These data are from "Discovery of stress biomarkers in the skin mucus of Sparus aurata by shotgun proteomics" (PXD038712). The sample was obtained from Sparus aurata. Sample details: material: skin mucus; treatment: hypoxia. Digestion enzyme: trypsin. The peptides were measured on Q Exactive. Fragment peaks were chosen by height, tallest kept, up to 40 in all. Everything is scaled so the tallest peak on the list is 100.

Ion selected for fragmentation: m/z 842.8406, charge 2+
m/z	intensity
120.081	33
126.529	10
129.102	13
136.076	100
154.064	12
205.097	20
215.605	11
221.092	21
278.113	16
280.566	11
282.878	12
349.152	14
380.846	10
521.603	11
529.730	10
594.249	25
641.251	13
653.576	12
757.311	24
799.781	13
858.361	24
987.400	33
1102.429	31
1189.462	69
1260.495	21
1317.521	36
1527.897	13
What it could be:
- FGYGASDETYMQC[Carbamidomethyl]R | 0.99
PTMs: carbamidomethylation on C13 | Formula: C71H101N19O25S2 | Error: +0.5 ppm | Backbone bonds with an ion: 9 of 13 | From protein: Glucosamine 6-phosphate N-acetyltransferase (GNPNAT1, A0A671VEH9) | Protein positions: 174-187 | Species: Sparus aurata
Interpreted peaks:
120.081	33	imm(F)
126.529	10	?
129.102	13	?
136.076	100	imm(Y)
154.064	12	?
205.097	20	b2
215.605	11	?
221.092	21	int. GY
278.113	16	int. GYG
280.566	11	?
282.878	12	?
349.152	14	int. GYGA
380.846	10	?
521.603	11	?
529.730	10	?
594.249	25	y4
641.251	13	?
653.576	12	?
757.311	24	y5
799.781	13	?
858.361	24	y6
987.400	33	y7
1102.429	31	y8
1189.462	69	y9
1260.495	21	y10
1317.521	36	y11
1527.897	13	?